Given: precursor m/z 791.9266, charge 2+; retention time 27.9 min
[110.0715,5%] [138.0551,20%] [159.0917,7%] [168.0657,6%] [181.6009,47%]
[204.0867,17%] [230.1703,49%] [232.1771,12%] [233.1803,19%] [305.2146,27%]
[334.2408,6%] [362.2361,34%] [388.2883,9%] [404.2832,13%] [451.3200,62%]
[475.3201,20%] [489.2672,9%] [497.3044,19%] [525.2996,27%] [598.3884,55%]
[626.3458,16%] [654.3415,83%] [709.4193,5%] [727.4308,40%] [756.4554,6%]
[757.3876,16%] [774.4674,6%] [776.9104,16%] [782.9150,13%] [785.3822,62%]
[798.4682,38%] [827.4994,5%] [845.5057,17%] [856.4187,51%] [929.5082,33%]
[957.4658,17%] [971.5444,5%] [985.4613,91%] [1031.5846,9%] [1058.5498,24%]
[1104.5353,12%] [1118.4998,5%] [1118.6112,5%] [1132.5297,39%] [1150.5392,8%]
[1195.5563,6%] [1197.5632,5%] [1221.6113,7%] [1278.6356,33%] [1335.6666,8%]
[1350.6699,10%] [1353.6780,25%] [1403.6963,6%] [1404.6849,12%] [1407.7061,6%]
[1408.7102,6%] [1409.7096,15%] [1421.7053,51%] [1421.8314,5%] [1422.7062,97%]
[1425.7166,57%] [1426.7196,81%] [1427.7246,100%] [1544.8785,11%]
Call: [+304.2071]-GYEMAEFK[+304.2071] - 0.99
Molecular formula: C60[13C]14H113N11[15N]4O20S
Intensity explained: 48%
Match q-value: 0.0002
Measured neutral mass: 1581.839 Da
Peptide ends: one end was not made by the enzyme
Order not shown by the fragments: none
Assigned peaks: 985.4613 is b6 | 654.3415 is b3 | 451.3200 is y1 | 785.3822 is b4 | 598.3884 is y2 | 856.4187 is b5 | 727.4308 is y3 | 1132.5297 is b7 | 798.4682 is y4 | 362.2361 is b1 | 929.5082 is y5 | 525.2996 is b2 | 305.2146 is cleaved tag | 1058.5498 is y6 | 497.3044 is a2 | 957.4658 is a6 | 626.3458 is a3 | 757.3876 is a4 | 782.9150 is p-H2O 2+ | 1104.5353 is a7 | 1221.6113 is y7 | 334.2408 is a1 | 709.4193 is y3-H2O

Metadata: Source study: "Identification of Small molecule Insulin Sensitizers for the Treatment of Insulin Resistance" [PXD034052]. Species sampled: Mus musculus. Recorded for this sample: multiplex: pooled TMTpro-16plex channels of mixed experimental conditions. Digestion: trypsin. Spectra from Orbitrap Eclipse, fragmentation method HCD.